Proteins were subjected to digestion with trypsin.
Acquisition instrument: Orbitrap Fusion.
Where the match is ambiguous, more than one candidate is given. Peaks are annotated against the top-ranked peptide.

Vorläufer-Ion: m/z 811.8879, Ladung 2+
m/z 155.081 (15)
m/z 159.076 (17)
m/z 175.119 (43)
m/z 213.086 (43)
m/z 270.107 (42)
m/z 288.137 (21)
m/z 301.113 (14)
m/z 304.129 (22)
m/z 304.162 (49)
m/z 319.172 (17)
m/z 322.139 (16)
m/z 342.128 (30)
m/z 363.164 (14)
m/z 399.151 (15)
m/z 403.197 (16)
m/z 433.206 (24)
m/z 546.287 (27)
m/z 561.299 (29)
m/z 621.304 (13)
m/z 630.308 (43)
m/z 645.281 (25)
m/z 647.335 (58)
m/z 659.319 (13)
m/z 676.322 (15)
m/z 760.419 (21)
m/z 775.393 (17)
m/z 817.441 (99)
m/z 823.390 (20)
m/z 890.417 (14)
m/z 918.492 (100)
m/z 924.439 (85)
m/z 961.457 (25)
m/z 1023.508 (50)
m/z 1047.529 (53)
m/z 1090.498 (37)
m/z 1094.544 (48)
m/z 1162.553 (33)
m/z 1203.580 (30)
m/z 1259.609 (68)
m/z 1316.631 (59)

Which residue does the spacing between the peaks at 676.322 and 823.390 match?
That is a gap of 147.068, so it matches phenylalanine (F) (residue mass 147.068).

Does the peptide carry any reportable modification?
Nope.

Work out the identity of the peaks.
175.119 y1 +R, 319.172 y3 +SG, 561.299 y5 +IE, 676.322 y6 +D, 823.390 y7 +F, 924.439 y8 +T, 1023.508 y9 +V, 1094.544 y10 +A, 403.197 y7-H2O^2, 301.113 internal DGQ

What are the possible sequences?
LDDGQAVTFDIESGR
Assignment confidence: almost certain
Also possible: -
Likely co-fragmented peptide: ASFGPDETGLTLEER, 2+, precursor 811.39. Ions: 159.076 b2, 304.162 y2, 363.164 b4, 433.206 y3, 546.287 y4, 647.335 y5, 760.419 y6, 817.441 y7, 918.492 y8, 1047.529 y9, 1162.553 y10, 1259.609 y11, 1316.631 y12